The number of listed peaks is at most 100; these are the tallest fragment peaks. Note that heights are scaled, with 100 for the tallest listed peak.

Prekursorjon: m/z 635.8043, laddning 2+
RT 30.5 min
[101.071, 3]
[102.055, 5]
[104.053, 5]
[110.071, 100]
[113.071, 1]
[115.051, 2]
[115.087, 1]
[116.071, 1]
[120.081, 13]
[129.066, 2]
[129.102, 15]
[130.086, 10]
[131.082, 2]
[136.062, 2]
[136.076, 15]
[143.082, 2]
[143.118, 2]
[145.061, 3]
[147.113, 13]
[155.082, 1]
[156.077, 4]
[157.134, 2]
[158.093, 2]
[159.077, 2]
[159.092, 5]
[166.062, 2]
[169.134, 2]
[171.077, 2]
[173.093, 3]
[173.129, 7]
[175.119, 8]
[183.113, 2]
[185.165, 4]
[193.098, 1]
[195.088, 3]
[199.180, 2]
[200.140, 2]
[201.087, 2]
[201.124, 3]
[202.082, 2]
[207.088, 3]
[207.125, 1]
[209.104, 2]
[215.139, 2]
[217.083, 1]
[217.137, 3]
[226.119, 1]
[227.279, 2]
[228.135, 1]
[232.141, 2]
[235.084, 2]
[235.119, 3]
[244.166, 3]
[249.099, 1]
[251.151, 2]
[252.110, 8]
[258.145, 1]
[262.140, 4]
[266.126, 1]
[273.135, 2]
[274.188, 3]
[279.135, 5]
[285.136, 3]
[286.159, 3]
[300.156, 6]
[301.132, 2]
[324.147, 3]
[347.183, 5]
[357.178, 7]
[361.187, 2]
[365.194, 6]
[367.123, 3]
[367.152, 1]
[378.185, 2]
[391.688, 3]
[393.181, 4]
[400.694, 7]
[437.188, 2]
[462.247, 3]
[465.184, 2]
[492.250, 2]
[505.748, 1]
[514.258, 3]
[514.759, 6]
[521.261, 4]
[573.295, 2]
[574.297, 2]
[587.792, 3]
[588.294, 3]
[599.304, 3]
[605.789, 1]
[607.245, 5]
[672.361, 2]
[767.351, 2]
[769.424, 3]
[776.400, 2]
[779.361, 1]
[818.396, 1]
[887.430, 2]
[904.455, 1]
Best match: [Carbamyl]-WHQNGLVMDK (confidence 0.75)
Assigned peaks:
m/z 101.071: Q immonium
m/z 104.053: M immonium
m/z 110.071: H immonium
m/z 129.102: y1-H2O
m/z 130.086: y1-NH3
m/z 147.113: y1
m/z 159.092: W immonium
m/z 262.140: y2
m/z 367.152: b2
m/z 393.181: y3
m/z 437.188: internal HQNG
m/z 492.250: y4
m/z 521.261: y9^2
m/z 776.400: y7
m/z 779.361: b6
m/z 887.430: y8-NH3
m/z 904.455: y8

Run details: Proteins were subjected to digestion with trypsin. Fragmentation method: HCD.